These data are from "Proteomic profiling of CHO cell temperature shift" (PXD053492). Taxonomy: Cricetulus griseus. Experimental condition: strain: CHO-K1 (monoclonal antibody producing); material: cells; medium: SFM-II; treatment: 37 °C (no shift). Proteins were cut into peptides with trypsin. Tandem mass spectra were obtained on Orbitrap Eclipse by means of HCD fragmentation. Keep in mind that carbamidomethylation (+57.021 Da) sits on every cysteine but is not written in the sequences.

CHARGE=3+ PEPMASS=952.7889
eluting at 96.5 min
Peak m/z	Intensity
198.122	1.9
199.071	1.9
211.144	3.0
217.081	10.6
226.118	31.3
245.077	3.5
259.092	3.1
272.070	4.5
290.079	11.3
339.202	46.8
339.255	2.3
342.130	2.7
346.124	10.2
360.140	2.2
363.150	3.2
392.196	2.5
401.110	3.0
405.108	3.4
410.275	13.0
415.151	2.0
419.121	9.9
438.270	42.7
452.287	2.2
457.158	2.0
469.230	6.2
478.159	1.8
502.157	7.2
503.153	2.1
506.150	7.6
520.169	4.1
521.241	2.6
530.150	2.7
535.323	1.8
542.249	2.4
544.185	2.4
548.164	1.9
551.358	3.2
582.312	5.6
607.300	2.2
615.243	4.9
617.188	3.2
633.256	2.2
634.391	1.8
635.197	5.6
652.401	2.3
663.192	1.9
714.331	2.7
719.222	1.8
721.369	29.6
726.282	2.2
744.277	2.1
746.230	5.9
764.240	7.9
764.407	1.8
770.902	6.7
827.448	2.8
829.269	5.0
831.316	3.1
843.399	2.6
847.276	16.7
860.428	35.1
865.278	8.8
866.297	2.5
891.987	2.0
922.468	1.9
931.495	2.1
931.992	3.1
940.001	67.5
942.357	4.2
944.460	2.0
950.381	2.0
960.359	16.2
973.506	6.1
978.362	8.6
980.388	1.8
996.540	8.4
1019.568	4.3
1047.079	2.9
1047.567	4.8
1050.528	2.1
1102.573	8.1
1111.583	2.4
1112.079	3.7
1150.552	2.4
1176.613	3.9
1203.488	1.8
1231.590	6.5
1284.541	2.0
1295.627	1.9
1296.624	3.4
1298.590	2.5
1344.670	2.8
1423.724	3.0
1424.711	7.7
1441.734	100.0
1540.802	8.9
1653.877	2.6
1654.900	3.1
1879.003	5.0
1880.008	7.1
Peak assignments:
  392.196 y3 +NMK
  521.241 y4 +E
  860.428 y7 +PNK
  973.506 y8 +I
  1102.573 y9 +E
  1231.590 y10 +E
  1344.670 y11 +I
  1441.734 y12 +P
  721.369 y12++
  1540.802 y13 +V
  770.902 y13++
  1653.877 y14 +L
  827.448 y14++
  1879.003 y16 +PQ
  940.001 y16++
  996.540 y17++ +I
  1047.079 y18++ +T
  1111.583 y19++ +E
  217.081 b2 +TD
  346.124 b3 +E
  506.150 b4 +C
  635.197 b5 +E
  764.240 b6 +E
  865.278 b7 +T
  978.362 b8 +I
  1203.488 b10 +PQ
  843.399 y7-NH3
  607.300 y10-H2O++
  1423.724 y12-H2O
  1424.711 y12-NH3
  931.495 y16-NH3++
  199.071 b2-H2O
  617.188 b5-H2O
  746.230 b6-H2O
  847.276 b7-H2O
  960.359 b8-H2O
  478.159 a4
  950.381 a8
  198.122 int PQ-CO
  211.144 int IP
  226.118 int PQ
  245.077 int DE
  259.092 int EE
  272.070 int EC-H2O
  290.079 int EC
  339.202 int IPQ
  342.130 int EET-H2O
  360.140 int EET
  401.110 int ECE-H2O
  405.108 int DEC
  419.121 int ECE
  438.270 int PQLV
  452.287 int IPQL
  469.230 int PIEE
  520.169 int CEET
  535.323 int PQLVP
  548.164 int ECEE
  582.312 int PIEEI
  931.992 y16-NH3++ isotope
  1112.079 y19++ isotope
  1880.008 y16 isotope
Proposed sequence: TDECEETIPQLVPIEEIPNKENMK (confident)
Calculated monoisotopic mass: 2855.3569 Da
Mass error: -4.2 ppm
Intensity explained: 84%
Bonds covered: 17 of 23
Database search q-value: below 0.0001
Precursor neutral mass: 2855.345 Da
Stretches of unproven order: T1-D2, P9-Q10, P18-K20, N22-K24